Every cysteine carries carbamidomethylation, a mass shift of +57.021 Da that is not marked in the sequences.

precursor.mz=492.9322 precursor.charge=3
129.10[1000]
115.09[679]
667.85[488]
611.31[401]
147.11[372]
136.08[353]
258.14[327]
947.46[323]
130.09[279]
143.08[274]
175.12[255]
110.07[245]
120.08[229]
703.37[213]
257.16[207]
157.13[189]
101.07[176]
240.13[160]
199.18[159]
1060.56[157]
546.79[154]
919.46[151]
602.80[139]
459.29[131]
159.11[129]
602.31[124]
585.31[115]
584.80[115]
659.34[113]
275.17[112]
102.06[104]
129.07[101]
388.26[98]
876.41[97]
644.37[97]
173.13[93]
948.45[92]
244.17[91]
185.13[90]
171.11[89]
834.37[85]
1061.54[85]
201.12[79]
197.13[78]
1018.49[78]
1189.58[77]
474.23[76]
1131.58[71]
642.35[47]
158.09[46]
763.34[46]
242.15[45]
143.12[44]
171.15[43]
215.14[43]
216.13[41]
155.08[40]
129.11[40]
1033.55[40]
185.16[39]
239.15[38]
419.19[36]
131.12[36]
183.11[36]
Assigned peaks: 147.11 is y1 +K | 275.17 is y2 +Q | 388.26 is y3 +L | 459.29 is y4 +A | 644.37 is y6 +GQ | 546.79 is y9(2+) +REY | 611.31 is y10(2+) +E | 667.85 is y11(2+) +I | 703.37 is y12(2+) +A | 143.08 is b2 +AA | 1018.49 is b9 | 129.10 is y1-18 | 130.09 is y1-17 | 257.16 is y2-18 | 258.14 is y2-17 | 919.46 is y8-17 | 602.31 is y10-18(2+) | 602.80 is y10-17(2+) | 659.34 is y11-17(2+) | 115.09 is a2 | 157.13 is internal-AI-28 | 185.13 is internal-AI | 242.15 is internal-LQ | 101.07 is imm(Q) | 102.06 is imm(E) | 129.11 is imm(R) | 136.08 is imm(Y)
Leading candidate: AAIEREYGQALQK, probability 99%
PTMs: none
Formula: C64H105N19O21
Theoretical neutral mass: 1475.7732 Da
Bond coverage: 9 of 12
Source protein: F-BAR and double SH3 domains protein 1 (FCHSD1, Q86WN1)
Precursor neutral mass: 1475.775 Da
Order not shown by the fragments: R5-Y7, G8-Q9

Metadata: Origin (species): Homo sapiens. The sample: material: peripheral blood mononuclear cells; treatment: inflammatory stimulation plus dexamethasone; extract: cytoplasmic proteins. The peptides come from proteins digested with trypsin. Which fragmentation method? HCD.